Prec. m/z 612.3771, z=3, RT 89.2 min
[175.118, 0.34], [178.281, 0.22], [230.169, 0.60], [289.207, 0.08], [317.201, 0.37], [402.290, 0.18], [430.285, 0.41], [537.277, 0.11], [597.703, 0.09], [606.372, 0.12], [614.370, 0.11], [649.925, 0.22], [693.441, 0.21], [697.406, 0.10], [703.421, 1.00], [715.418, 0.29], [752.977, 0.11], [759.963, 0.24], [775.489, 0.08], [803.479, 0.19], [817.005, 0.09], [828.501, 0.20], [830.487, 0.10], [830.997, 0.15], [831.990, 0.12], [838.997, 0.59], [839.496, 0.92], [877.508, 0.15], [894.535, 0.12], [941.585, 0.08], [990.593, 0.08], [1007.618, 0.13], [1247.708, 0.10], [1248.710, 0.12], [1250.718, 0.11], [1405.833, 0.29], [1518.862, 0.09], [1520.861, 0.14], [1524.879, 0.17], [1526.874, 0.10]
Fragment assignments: 175.118 -> y1, 230.169 -> tag ion, 289.207 -> a1, 317.201 -> b1, 402.290 -> a2, 430.285 -> b2, 537.277 -> y4, 606.372 -> p-H2O+++, 614.370 -> b4, 649.925 -> b8++, 693.441 -> b9++, 697.406 -> b5-H2O, 703.421 -> y10++, 715.418 -> b5, 759.963 -> y11++, 828.501 -> b6, 830.997 -> b11++, 877.508 -> y5-NH3, 894.535 -> y5, 941.585 -> b7, 990.593 -> y6-NH3, 1007.618 -> y6, 1405.833 -> y10
Peptide candidates:
* (+229.16)-SLPSTLIK(+229.16)SFQR, probability 99%
PTMs: a TMT 6/10/11-plex tag on the N-terminus and a TMT 6/10/11-plex tag on K8
Mass error: +0.7 ppm
Backbone bonds with an ion: 9 of 11
Observed mass: 1834.109 Da

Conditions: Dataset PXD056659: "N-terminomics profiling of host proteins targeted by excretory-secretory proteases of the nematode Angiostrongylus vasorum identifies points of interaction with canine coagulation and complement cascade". Species in the dataset: Canis lupus familiaris and Angiostrongylus vasorum. Recorded for this sample: material: plasma (citrate); health: healthy; tmt channels: Angiostrongylus vasorum ESP-treated and PBS control, 5 dogs each; extract: post-polymer N-terminal peptides (TAILS). Peptides were produced with trypsin as the protease. Run on Orbitrap Fusion Lumos, fragmented with HCD.